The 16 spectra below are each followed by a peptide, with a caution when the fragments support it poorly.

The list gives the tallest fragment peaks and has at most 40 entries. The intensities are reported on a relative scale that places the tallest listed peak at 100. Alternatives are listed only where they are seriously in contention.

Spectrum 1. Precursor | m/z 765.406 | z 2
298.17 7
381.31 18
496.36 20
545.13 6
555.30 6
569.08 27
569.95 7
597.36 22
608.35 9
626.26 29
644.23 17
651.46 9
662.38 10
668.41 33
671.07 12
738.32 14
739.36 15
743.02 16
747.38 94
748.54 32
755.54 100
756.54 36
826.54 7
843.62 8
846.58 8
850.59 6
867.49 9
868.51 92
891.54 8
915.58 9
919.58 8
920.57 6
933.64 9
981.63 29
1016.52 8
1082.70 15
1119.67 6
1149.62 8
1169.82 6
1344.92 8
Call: VSSSSTIISATDPVR(+10)
Certainty: confident
Protein match: Luciferase-like monooxygenase (NWMN_0331, A0A0H3K666); Protein positions: 87-101; Taxon: Staphylococcus aureus
Fragment matches:
298.17 7 n/a
381.31 18 y3
496.36 20 y4
545.13 6 n/a
555.30 6 n/a
569.08 27 n/a
569.95 7 n/a
597.36 22 y5
608.35 9 n/a
626.26 29 n/a
644.23 17 n/a
651.46 9 y6-NH3
662.38 10 b7
668.41 33 y6
671.07 12 n/a
738.32 14 n/a
739.36 15 n/a
743.02 16 n/a
747.38 94 n/a
748.54 32 n/a
755.54 100 y7
756.54 36 n/a
826.54 7 n/a
843.62 8 n/a
846.58 8 n/a
850.59 6 y8-H2O
867.49 9 n/a
868.51 92 y8
891.54 8 n/a
915.58 9 b10-H2O
919.58 8 n/a
920.57 6 n/a
933.64 9 b10
981.63 29 y9
1016.52 8 b11-H2O
1082.70 15 y10
1119.67 6 n/a
1149.62 8 b12
1169.82 6 y11
1344.92 8 n/a

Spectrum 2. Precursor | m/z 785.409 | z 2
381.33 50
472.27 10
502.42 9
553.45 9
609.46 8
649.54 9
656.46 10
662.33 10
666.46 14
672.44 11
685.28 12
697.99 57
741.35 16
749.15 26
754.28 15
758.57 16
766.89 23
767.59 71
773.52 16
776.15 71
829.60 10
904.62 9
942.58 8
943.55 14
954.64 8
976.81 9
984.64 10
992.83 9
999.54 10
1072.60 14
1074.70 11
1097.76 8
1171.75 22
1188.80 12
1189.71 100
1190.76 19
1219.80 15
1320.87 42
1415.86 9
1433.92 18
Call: K(+8)LTFENYGLDPEK(+8)
Certainty: confident
Protein match: Transketolase (tkt, P66962); Protein positions: 271-283; Taxon: Staphylococcus aureus
Fragment matches:
381.33 50 y3
472.27 10 n/a
502.42 9 n/a
553.45 9 n/a
609.46 8 y5 or b5-H2O
649.54 9 n/a
656.46 10 n/a
662.33 10 n/a
666.46 14 y6
672.44 11 n/a
685.28 12 n/a
697.99 57 n/a
741.35 16 n/a
749.15 26 n/a
754.28 15 n/a
758.57 16 n/a
766.89 23 n/a
767.59 71 n/a
773.52 16 n/a
776.15 71 precursor-H2O 2+
829.60 10 y7
904.62 9 b7
942.58 8 n/a
943.55 14 y8
954.64 8 n/a
976.81 9 n/a
984.64 10 n/a
992.83 9 n/a
999.54 10 n/a
1072.60 14 y9
1074.70 11 b9
1097.76 8 n/a
1171.75 22 b10-H2O
1188.80 12 n/a
1189.71 100 b10
1190.76 19 b10 13C
1219.80 15 y10
1320.87 42 y11
1415.86 9 b12
1433.92 18 y12

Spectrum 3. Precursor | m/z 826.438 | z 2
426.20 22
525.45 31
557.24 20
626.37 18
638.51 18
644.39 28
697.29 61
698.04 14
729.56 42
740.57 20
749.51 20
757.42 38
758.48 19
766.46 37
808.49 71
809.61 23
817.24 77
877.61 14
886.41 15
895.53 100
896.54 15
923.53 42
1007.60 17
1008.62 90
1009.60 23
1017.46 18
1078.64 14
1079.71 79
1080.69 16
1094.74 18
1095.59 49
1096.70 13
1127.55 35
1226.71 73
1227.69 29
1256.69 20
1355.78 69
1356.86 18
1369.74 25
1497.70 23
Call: C(cam)K(+8)EFALEQIELQK(+8)
Certainty: confident
Protein match: Isoleucine--tRNA ligase (ileS, A6QG93); Protein positions: 124-136; Taxon: Staphylococcus aureus
Fragment matches:
426.20 22 b3
525.45 31 y4
557.24 20 n/a
626.37 18 b5-H2O
638.51 18 y5
644.39 28 b5
697.29 61 n/a
698.04 14 n/a
729.56 42 n/a
740.57 20 n/a
749.51 20 y6-NH3 or b12 2+
757.42 38 b6
758.48 19 b6 13C
766.46 37 y6
808.49 71 n/a
809.61 23 n/a
817.24 77 precursor-H2O 2+
877.61 14 y7-H2O
886.41 15 b7
895.53 100 y7
896.54 15 y7 13C
923.53 42 n/a
1007.60 17 n/a
1008.62 90 y8
1009.60 23 y8 13C
1017.46 18 n/a
1078.64 14 n/a
1079.71 79 y9
1080.69 16 y9 13C
1094.74 18 n/a
1095.59 49 n/a
1096.70 13 n/a
1127.55 35 b9
1226.71 73 y10
1227.69 29 y10 13C
1256.69 20 b10
1355.78 69 y11
1356.86 18 y11 13C
1369.74 25 b11
1497.70 23 b12

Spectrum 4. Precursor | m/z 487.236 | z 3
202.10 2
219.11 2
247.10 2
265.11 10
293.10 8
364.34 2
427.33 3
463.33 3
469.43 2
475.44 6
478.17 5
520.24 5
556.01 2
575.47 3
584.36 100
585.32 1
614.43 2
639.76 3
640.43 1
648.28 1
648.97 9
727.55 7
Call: YEGANPTGSFK(+8)DR(+10)
Certainty: confident
Protein match: Threonine synthase (thrC, A0A0H3KG89); Protein positions: 51-63; Taxon: Staphylococcus aureus
Fragment matches:
202.10 2 n/a
219.11 2 n/a
247.10 2 n/a
265.11 10 a2
293.10 8 b2
364.34 2 n/a
427.33 3 n/a
463.33 3 y8 2+
469.43 2 n/a
475.44 6 n/a
478.17 5 n/a
520.24 5 y9 2+
556.01 2 n/a
575.47 3 y11-H2O 2+
584.36 100 y11 2+
585.32 1 n/a
614.43 2 n/a
639.76 3 n/a
640.43 1 n/a
648.28 1 n/a
648.97 9 y12 2+
727.55 7 y6

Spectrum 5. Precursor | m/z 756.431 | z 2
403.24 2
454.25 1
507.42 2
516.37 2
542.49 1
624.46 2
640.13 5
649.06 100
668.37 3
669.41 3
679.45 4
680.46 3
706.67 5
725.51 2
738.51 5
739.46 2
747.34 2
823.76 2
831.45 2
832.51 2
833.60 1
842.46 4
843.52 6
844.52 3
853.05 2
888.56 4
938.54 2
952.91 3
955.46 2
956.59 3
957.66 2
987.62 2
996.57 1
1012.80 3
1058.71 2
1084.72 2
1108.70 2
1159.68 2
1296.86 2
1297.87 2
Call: (+26)-NLVTAVRDNDKLK
Certainty: unlikely
Fragment matches:
403.24 2 n/a
454.25 1 n/a
507.42 2 n/a
516.37 2 n/a
542.49 1 n/a
624.46 2 b6
640.13 5 n/a
649.06 100 n/a
668.37 3 n/a
669.41 3 n/a
679.45 4 n/a
680.46 3 n/a
706.67 5 n/a
725.51 2 n/a
738.51 5 n/a
739.46 2 n/a
747.34 2 n/a
823.76 2 n/a
831.45 2 n/a
832.51 2 n/a
833.60 1 n/a
842.46 4 n/a
843.52 6 n/a
844.52 3 n/a
853.05 2 n/a
888.56 4 y7
938.54 2 n/a
952.91 3 n/a
955.46 2 n/a
956.59 3 n/a
957.66 2 n/a
987.62 2 y8
996.57 1 n/a
1012.80 3 n/a
1058.71 2 y9
1084.72 2 n/a
1108.70 2 n/a
1159.68 2 n/a
1296.86 2 n/a
1297.87 2 n/a

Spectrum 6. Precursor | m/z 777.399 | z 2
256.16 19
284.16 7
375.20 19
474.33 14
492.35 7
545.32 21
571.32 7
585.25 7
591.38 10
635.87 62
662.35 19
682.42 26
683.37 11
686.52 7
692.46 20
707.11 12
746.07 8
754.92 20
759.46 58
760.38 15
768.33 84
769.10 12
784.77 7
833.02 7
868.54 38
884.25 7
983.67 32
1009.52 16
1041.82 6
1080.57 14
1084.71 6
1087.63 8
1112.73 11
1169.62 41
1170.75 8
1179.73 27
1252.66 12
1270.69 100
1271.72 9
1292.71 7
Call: (cam)-LLTGEDGEHAVLSR
Certainty: probable
Protein match: UPF0355 protein SAV0387 (SAV0387, Q99WJ2); Protein positions: 64-77; Taxon: Staphylococcus aureus
Fragment matches:
256.16 19 a2
284.16 7 b2
375.20 19 y3
474.33 14 y4
492.35 7 y9 2+
545.32 21 y5
571.32 7 b5
585.25 7 y11 2+
591.38 10 n/a
635.87 62 y12 2+
662.35 19 n/a
682.42 26 y6
683.37 11 y6 13C
686.52 7 b6
692.46 20 y13 2+
707.11 12 n/a
746.07 8 n/a
754.92 20 n/a
759.46 58 n/a
760.38 15 n/a
768.33 84 precursor-H2O 2+
769.10 12 n/a
784.77 7 n/a
833.02 7 n/a
868.54 38 y8
884.25 7 n/a
983.67 32 y9
1009.52 16 b9
1041.82 6 n/a
1080.57 14 b10
1084.71 6 n/a
1087.63 8 n/a
1112.73 11 y10
1169.62 41 y11
1170.75 8 y11 13C
1179.73 27 b11
1252.66 12 y12-H2O
1270.69 100 y12
1271.72 9 y12 13C
1292.71 7 b12

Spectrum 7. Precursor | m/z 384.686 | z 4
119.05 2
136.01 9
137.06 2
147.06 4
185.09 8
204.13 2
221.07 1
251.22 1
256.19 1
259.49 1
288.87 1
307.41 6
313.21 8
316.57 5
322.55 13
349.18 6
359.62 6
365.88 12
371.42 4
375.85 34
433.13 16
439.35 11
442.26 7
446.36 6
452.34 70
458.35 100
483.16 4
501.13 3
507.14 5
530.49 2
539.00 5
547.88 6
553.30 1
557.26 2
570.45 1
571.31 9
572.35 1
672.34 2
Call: YGGQHAHLTEEQR(+10)
Certainty: confident
Protein match: Glutamate--tRNA ligase (gltX, A6QEI0); Protein positions: 131-143; Taxon: Staphylococcus aureus
Fragment matches:
119.05 2 n/a
136.01 9 imm. Y
137.06 2 n/a
147.06 4 n/a
185.09 8 y1
204.13 2 n/a
221.07 1 n/a
251.22 1 n/a
256.19 1 n/a
259.49 1 n/a
288.87 1 n/a
307.41 6 n/a
313.21 8 y2
316.57 5 n/a
322.55 13 b9 3+
349.18 6 n/a
359.62 6 n/a
365.88 12 b10 3+
371.42 4 n/a
375.85 34 b7 2+
433.13 16 b8 2+
439.35 11 y11 3+
442.26 7 y3
446.36 6 n/a
452.34 70 n/a
458.35 100 y12 3+
483.16 4 b9 2+
501.13 3 n/a
507.14 5 n/a
530.49 2 n/a
539.00 5 n/a
547.88 6 b10 2+
553.30 1 n/a
557.26 2 n/a
570.45 1 n/a
571.31 9 y4
572.35 1 y4 13C
672.34 2 y5

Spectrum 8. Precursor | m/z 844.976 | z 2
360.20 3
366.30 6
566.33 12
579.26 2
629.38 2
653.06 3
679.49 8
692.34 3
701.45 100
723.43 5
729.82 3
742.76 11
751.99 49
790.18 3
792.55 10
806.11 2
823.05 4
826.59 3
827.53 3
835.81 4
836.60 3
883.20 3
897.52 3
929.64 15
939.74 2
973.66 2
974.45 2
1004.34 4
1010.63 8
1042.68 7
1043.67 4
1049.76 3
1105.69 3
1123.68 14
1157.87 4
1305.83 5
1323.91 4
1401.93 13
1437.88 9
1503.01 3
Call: SVTPFDLHLISINPK(+8)
Certainty: confident
Protein match: Proline--tRNA ligase (proS, A6QGG3); Protein positions: 466-480; Taxon: Staphylococcus aureus
Fragment matches:
360.20 3 n/a
366.30 6 y3
566.33 12 y5
579.26 2 n/a
629.38 2 b6-H2O
653.06 3 y11 2+
679.49 8 y6
692.34 3 n/a
701.45 100 y12 2+
723.43 5 n/a
729.82 3 n/a
742.76 11 n/a
751.99 49 y13 2+
790.18 3 n/a
792.55 10 y7
806.11 2 n/a
823.05 4 n/a
826.59 3 n/a
827.53 3 n/a
835.81 4 n/a
836.60 3 n/a
883.20 3 n/a
897.52 3 b8
929.64 15 y8
939.74 2 n/a
973.66 2 n/a
974.45 2 n/a
1004.34 4 n/a
1010.63 8 b9
1042.68 7 y9
1043.67 4 y9 13C
1049.76 3 n/a
1105.69 3 b10-H2O
1123.68 14 b10
1157.87 4 y10
1305.83 5 b12-H2O
1323.91 4 b12
1401.93 13 y12
1437.88 9 b13
1503.01 3 y13

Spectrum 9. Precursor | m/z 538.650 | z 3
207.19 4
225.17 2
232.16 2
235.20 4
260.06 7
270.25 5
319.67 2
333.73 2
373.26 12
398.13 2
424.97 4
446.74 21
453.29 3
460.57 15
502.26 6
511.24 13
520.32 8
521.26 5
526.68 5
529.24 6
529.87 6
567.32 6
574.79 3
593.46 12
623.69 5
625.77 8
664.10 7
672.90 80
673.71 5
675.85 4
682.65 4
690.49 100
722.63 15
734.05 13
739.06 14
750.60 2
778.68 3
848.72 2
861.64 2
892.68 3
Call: GLVPIIEPEVNINAK(+8)
Certainty: confident
Protein match: Fructose-bisphosphate aldolase class 1 (fda, A6QK93); Protein positions: 169-183; Taxon: Staphylococcus aureus
Fragment matches:
207.19 4 n/a
225.17 2 n/a
232.16 2 n/a
235.20 4 n/a
260.06 7 n/a
270.25 5 b3
319.67 2 n/a
333.73 2 n/a
373.26 12 n/a
398.13 2 n/a
424.97 4 n/a
446.74 21 y8 2+
453.29 3 y4
460.57 15 n/a
502.26 6 n/a
511.24 13 y9 2+
520.32 8 n/a
521.26 5 n/a
526.68 5 n/a
529.24 6 n/a
529.87 6 n/a
567.32 6 y5
574.79 3 n/a
593.46 12 b6
623.69 5 n/a
625.77 8 n/a
664.10 7 n/a
672.90 80 y12 2+
673.71 5 n/a
675.85 4 n/a
682.65 4 n/a
690.49 100 n/a
722.63 15 y13 2+ or b7
734.05 13 n/a
739.06 14 n/a
750.60 2 n/a
778.68 3 n/a
848.72 2 n/a
861.64 2 n/a
892.68 3 y8

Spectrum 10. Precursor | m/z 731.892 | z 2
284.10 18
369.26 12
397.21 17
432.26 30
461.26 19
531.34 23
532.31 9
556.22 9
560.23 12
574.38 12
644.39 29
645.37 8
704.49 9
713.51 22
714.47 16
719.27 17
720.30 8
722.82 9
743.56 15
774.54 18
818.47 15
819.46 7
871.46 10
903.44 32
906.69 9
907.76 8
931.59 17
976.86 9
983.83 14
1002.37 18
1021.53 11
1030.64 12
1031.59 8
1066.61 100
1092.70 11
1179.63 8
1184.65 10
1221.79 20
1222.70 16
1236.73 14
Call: (+26)-EAGIYESLLTVNK
Certainty: probable
Protein match: Succinate--CoA ligase [ADP-forming] subunit alpha (sucD, P66866); Protein positions: 290-302; Taxon: Staphylococcus aureus
Fragment matches:
284.10 18 b3
369.26 12 a4
397.21 17 b4
432.26 30 n/a
461.26 19 y4
531.34 23 n/a
532.31 9 n/a
556.22 9 n/a
560.23 12 b5
574.38 12 y5
644.39 29 n/a
645.37 8 n/a
704.49 9 n/a
713.51 22 n/a
714.47 16 n/a
719.27 17 n/a
720.30 8 n/a
722.82 9 precursor-H2O 2+
743.56 15 n/a
774.54 18 y7
818.47 15 n/a
819.46 7 n/a
871.46 10 b8-H2O
903.44 32 y8
906.69 9 n/a
907.76 8 n/a
931.59 17 n/a
976.86 9 n/a
983.83 14 n/a
1002.37 18 b9
1021.53 11 n/a
1030.64 12 n/a
1031.59 8 n/a
1066.61 100 y9
1092.70 11 n/a
1179.63 8 y10
1184.65 10 b11-H2O
1221.79 20 n/a
1222.70 16 n/a
1236.73 14 y11

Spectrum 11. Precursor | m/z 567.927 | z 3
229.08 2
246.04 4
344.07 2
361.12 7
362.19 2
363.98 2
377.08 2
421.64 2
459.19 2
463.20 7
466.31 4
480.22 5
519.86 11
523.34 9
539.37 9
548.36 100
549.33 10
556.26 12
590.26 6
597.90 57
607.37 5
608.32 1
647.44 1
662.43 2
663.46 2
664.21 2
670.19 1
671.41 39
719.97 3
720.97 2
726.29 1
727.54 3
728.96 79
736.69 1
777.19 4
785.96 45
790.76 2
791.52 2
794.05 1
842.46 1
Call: MNDFVGPVDHGAYNR(+10)
Certainty: confident
Protein match: pyridoxal kinase (thiD, A0A0H3K777); Protein positions: 251-265; Taxon: Staphylococcus aureus
Fragment matches:
229.08 2 n/a
246.04 4 b2
344.07 2 b3-NH3
361.12 7 b3
362.19 2 b3 13C
363.98 2 n/a
377.08 2 n/a
421.64 2 n/a
459.19 2 n/a
463.20 7 n/a
466.31 4 n/a
480.22 5 n/a
519.86 11 y9 2+
523.34 9 n/a
539.37 9 y10-H2O 2+
548.36 100 y10 2+
549.33 10 n/a
556.26 12 n/a
590.26 6 n/a
597.90 57 y11 2+
607.37 5 b5
608.32 1 b5 13C
647.44 1 n/a
662.43 2 n/a
663.46 2 n/a
664.21 2 b6
670.19 1 n/a
671.41 39 y12 2+
719.97 3 y13-H2O 2+
720.97 2 n/a
726.29 1 n/a
727.54 3 n/a
728.96 79 y13 2+
736.69 1 n/a
777.19 4 n/a
785.96 45 y14 2+
790.76 2 n/a
791.52 2 n/a
794.05 1 n/a
842.46 1 n/a

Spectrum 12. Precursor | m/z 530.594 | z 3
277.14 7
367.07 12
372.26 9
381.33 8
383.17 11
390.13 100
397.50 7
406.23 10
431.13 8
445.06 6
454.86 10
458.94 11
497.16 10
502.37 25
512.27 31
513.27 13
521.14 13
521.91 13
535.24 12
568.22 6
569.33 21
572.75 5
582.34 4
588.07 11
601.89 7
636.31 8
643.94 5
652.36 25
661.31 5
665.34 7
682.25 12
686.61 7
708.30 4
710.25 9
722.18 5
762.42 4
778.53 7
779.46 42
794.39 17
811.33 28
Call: FANAMFEPLWNNK(+8)
Certainty: confident
Protein match: Glucose-6-phosphate 1-dehydrogenase (zwf, A0A0H3KGM7); Protein positions: 197-209; Taxon: Staphylococcus aureus
Fragment matches:
277.14 7 n/a
367.07 12 n/a
372.26 9 n/a
381.33 8 n/a
383.17 11 y3
390.13 100 y6 2+
397.50 7 n/a
406.23 10 b7 2+
431.13 8 n/a
445.06 6 n/a
454.86 10 y7 2+ or b8 2+
458.94 11 n/a
497.16 10 n/a
502.37 25 b9-H2O 2+
512.27 31 n/a
513.27 13 n/a
521.14 13 n/a
521.91 13 n/a
535.24 12 b5
568.22 6 n/a
569.33 21 y4
572.75 5 n/a
582.34 4 n/a
588.07 11 n/a
601.89 7 n/a
636.31 8 n/a
643.94 5 n/a
652.36 25 b11-H2O 2+
661.31 5 b11 2+
665.34 7 n/a
682.25 12 b6
686.61 7 y11 2+
708.30 4 n/a
710.25 9 n/a
722.18 5 n/a
762.42 4 y6-NH3
778.53 7 n/a
779.46 42 y6
794.39 17 n/a
811.33 28 b7

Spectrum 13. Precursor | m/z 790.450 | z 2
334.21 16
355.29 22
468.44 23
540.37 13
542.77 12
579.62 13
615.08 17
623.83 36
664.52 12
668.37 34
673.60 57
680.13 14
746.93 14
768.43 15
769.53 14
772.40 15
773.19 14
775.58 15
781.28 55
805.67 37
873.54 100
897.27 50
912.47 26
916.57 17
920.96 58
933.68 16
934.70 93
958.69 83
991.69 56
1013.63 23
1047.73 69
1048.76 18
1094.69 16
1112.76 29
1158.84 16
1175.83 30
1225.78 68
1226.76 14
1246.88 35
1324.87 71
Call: SFVAQIEHTVIVTK(+8)
Certainty: confident
Protein match: Methionine aminopeptidase (map, P0A078); Protein positions: 227-240; Taxon: Staphylococcus aureus
Fragment matches:
334.21 16 b3
355.29 22 y3
468.44 23 y4
540.37 13 n/a
542.77 12 n/a
579.62 13 y10-H2O 2+
615.08 17 y11-H2O 2+
623.83 36 n/a
664.52 12 y12-H2O 2+
668.37 34 y6
673.60 57 y12 2+
680.13 14 n/a
746.93 14 y13 2+
768.43 15 n/a
769.53 14 n/a
772.40 15 n/a
773.19 14 n/a
775.58 15 b7
781.28 55 precursor-H2O 2+
805.67 37 y7
873.54 100 n/a
897.27 50 n/a
912.47 26 b8
916.57 17 y8-H2O
920.96 58 n/a
933.68 16 n/a
934.70 93 y8
958.69 83 n/a
991.69 56 n/a
1013.63 23 b9
1047.73 69 y9
1048.76 18 y9 13C
1094.69 16 b10-H2O
1112.76 29 b10
1158.84 16 y10-NH3
1175.83 30 y10
1225.78 68 b11
1226.76 14 b11 13C
1246.88 35 y11
1324.87 71 b12

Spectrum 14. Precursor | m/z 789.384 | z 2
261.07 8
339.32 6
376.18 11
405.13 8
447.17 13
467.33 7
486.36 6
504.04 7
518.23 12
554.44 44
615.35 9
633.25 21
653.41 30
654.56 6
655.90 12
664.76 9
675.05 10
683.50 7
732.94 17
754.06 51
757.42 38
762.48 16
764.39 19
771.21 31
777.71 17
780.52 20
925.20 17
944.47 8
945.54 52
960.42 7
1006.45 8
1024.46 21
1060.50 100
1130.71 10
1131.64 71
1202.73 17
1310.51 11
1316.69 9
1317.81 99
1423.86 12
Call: IM(ox)DAADYEVSQAIK(+8)
Certainty: confident
Protein match: 3-hexulose-6-phosphate synthase (SAV0570, Q99W39); Protein positions: 62-75; Taxon: Staphylococcus aureus
Fragment matches:
261.07 8 b2
339.32 6 y3
376.18 11 b3
405.13 8 n/a
447.17 13 b4
467.33 7 y4
486.36 6 n/a
504.04 7 n/a
518.23 12 b5
554.44 44 y5
615.35 9 b6-H2O
633.25 21 b6
653.41 30 y6
654.56 6 y6 13C
655.90 12 n/a
664.76 9 n/a
675.05 10 n/a
683.50 7 n/a
732.94 17 y13 2+
754.06 51 n/a
757.42 38 n/a
762.48 16 n/a
764.39 19 y7-H2O
771.21 31 n/a
777.71 17 n/a
780.52 20 precursor-H2O 2+
925.20 17 n/a
944.47 8 n/a
945.54 52 y8
960.42 7 n/a
1006.45 8 b9-H2O
1024.46 21 b9
1060.50 100 y9
1130.71 10 n/a
1131.64 71 y10
1202.73 17 y11
1310.51 11 b12
1316.69 9 n/a
1317.81 99 y12
1423.86 12 n/a

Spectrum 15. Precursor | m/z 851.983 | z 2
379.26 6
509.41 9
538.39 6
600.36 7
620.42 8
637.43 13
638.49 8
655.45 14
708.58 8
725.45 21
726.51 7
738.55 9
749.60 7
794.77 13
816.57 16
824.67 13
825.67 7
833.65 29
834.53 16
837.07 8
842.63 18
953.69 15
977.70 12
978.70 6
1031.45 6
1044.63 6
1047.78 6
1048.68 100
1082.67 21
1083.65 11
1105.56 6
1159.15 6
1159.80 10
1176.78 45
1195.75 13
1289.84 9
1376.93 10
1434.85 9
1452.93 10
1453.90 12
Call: LNVSIQPNEVNLQVK(+8)
Certainty: confident
Protein match: Uncharacterized protein (NWMN_2063, A0A0H3KE83); Protein positions: 207-221; Taxon: Staphylococcus aureus
Fragment matches:
379.26 6 n/a
509.41 9 b5-H2O
538.39 6 n/a
600.36 7 n/a
620.42 8 n/a
637.43 13 b6-H2O
638.49 8 n/a
655.45 14 b6
708.58 8 y6
725.45 21 n/a
726.51 7 n/a
738.55 9 y13 2+
749.60 7 n/a
794.77 13 n/a
816.57 16 n/a
824.67 13 n/a
825.67 7 n/a
833.65 29 n/a
834.53 16 n/a
837.07 8 n/a
842.63 18 n/a
953.69 15 n/a
977.70 12 b9-H2O
978.70 6 n/a
1031.45 6 n/a
1044.63 6 n/a
1047.78 6 n/a
1048.68 100 y9
1082.67 21 n/a
1083.65 11 n/a
1105.56 6 n/a
1159.15 6 n/a
1159.80 10 y10-NH3
1176.78 45 y10
1195.75 13 n/a
1289.84 9 y11
1376.93 10 y12
1434.85 9 n/a
1452.93 10 n/a
1453.90 12 n/a

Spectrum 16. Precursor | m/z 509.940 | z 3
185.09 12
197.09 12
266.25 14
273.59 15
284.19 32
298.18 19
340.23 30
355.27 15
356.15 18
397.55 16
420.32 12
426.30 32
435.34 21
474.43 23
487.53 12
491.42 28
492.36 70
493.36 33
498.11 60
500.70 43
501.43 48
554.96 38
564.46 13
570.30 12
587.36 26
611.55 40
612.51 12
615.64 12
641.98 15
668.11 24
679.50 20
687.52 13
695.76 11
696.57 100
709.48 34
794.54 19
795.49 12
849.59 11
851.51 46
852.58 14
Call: K(+8)GIIAWGDDEHLR(+10)
Certainty: confident
Protein match: UDP-N-acetylmuramate--L-alanine ligase (murC, A6QHS3); Protein positions: 198-210; Taxon: Staphylococcus aureus
Fragment matches:
185.09 12 y1
197.09 12 n/a
266.25 14 n/a
273.59 15 n/a
284.19 32 n/a
298.18 19 y2
340.23 30 y5 2+
355.27 15 n/a
356.15 18 n/a
397.55 16 n/a
420.32 12 b4
426.30 32 y7 2+
435.34 21 y3
474.43 23 n/a
487.53 12 n/a
491.42 28 b5
492.36 70 n/a
493.36 33 n/a
498.11 60 n/a
500.70 43 n/a
501.43 48 n/a
554.96 38 y9 2+
564.46 13 y4
570.30 12 n/a
587.36 26 n/a
611.55 40 y10 2+
612.51 12 n/a
615.64 12 n/a
641.98 15 n/a
668.11 24 y11 2+
679.50 20 y5
687.52 13 n/a
695.76 11 n/a
696.57 100 y12 2+
709.48 34 n/a
794.54 19 y6
795.49 12 y6 13C
849.59 11 b8
851.51 46 y7
852.58 14 y7 13C

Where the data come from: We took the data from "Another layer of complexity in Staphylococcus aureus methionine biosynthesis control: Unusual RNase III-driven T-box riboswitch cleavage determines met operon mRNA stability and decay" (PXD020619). In terms of species, the sample is from Staphylococcus aureus subsp. aureus str. Newman. The enzyme used for digestion was trypsin. Fragment masses are of low resolution, good to about 0.5 m/z.